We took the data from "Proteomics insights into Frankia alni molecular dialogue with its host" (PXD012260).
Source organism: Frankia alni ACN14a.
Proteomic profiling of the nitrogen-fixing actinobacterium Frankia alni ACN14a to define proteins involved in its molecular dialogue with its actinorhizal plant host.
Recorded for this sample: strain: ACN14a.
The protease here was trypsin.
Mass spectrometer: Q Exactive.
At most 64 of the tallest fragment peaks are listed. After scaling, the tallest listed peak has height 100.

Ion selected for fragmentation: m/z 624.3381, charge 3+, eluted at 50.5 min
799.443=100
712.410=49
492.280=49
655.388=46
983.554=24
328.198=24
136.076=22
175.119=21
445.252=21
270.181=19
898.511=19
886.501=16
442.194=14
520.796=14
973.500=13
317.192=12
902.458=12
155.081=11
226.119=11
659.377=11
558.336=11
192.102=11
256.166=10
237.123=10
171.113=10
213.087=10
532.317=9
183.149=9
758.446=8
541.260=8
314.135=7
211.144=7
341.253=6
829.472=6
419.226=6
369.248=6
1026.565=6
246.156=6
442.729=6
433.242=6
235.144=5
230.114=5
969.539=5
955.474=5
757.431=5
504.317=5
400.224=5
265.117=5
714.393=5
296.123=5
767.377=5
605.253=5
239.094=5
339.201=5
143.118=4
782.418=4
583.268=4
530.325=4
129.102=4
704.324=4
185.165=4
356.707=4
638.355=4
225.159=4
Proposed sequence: IGVVYPDTGAVSGPLQAAR
ID confidence: 99%
Formula: C83H135N23O26; Mass error: -1.3 ppm; Bonds covered: 15 of 18; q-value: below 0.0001; Measured neutral mass: 1869.992 Da; Order not shown by the fragments: I1-G2, P6-T8
Assignments: [(175.119, "y1 +R"), (246.156, "y2 +A"), (317.192, "y3 +A"), (445.252, "y4 +Q"), (558.336, "y5 +L"), (655.388, "y6 +P"), (328.198, "y6++"), (712.410, "y7 +G"), (356.707, "y7++"), (799.443, "y8 +S"), (400.224, "y8++"), (898.511, "y9 +V"), (1026.565, "y11 +GA"), (171.113, "b2 +IG"), (270.181, "b3 +V"), (369.248, "b4 +V"), (532.317, "b5 +Y"), (902.458, "b9"), (973.500, "b10 +A"), (782.418, "y8-NH3"), (143.118, "a2"), (341.253, "a4"), (504.317, "a5"), (155.081, "internal GP"), (183.149, "internal PL-CO"), (211.144, "internal PL"), (213.087, "internal PD"), (230.114, "internal TGA"), (256.166, "internal GVV"), (296.123, "internal PDT-H2O"), (314.135, "internal PDT"), (339.201, "internal PLQ"), (419.226, "internal GVVY"), (442.194, "internal PDTGA"), (541.260, "internal PDTGAV"), (136.076, "imm(Y)")]